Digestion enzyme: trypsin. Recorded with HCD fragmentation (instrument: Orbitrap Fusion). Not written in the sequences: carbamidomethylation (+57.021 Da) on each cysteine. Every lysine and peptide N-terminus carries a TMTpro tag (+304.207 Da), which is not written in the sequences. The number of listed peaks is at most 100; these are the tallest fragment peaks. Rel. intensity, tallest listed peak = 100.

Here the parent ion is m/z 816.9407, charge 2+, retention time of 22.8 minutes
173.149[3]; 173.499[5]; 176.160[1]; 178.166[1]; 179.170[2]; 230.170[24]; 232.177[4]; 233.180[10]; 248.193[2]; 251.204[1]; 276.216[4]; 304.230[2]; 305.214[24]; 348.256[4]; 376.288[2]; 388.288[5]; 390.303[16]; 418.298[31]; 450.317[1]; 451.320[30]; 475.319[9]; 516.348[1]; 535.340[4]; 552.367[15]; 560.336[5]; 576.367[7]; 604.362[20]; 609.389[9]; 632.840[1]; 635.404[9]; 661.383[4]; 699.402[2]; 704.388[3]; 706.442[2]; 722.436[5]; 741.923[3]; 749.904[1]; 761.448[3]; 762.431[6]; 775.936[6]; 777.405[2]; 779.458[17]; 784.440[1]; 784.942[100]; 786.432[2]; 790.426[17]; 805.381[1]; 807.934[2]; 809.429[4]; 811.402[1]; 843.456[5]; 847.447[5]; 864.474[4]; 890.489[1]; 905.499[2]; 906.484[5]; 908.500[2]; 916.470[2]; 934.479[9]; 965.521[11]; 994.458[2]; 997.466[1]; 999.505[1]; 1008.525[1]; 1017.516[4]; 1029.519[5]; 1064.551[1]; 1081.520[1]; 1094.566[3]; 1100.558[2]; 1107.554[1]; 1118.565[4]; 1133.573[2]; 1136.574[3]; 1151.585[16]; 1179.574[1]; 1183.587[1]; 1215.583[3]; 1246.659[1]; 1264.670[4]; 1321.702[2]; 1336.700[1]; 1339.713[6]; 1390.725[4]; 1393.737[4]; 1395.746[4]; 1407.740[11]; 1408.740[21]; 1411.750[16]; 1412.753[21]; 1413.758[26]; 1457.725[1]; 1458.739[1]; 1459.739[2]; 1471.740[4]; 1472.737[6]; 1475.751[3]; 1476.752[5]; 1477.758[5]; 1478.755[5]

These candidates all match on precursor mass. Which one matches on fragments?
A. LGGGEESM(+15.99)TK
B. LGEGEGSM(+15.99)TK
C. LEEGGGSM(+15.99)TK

Result: B, LGEGEGSM(+15.99)TK. b and y ion matches: 10 for A, 15 for B and 11 for C.

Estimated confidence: almost certain
Fragment annotation:
whole tag 305.214
a1+ 390.303
b1+ 418.298
y1+ 451.320
b2+ 475.319
y2-NH3+ 535.340
y2+ 552.367
a3+ 576.367
b3+ 604.362
y3-CH4SO+ 635.404
b4+ 661.383
y3+ 699.402
y4-CH4SO+ 722.436
a5+ 762.431
y5-CH4SO+ 779.458
parent-CH4SO++ 784.942
y4+ 786.432
b5+ 790.426
parent-H2O++ 807.934
y5+ 843.456
b6+ 847.447
a7+ 906.484
y6-CH4SO+ 908.500
b7-H2O+ 916.470
b7+ 934.479
y7-CH4SO+ 965.521
b8-CH4SO+ 1017.516
y7+ 1029.519
b8+ 1081.520
y8-CH4SO+ 1094.566
b9-CH4SO+ 1118.565
y9-CH4SO+ 1151.585
y9+ 1215.583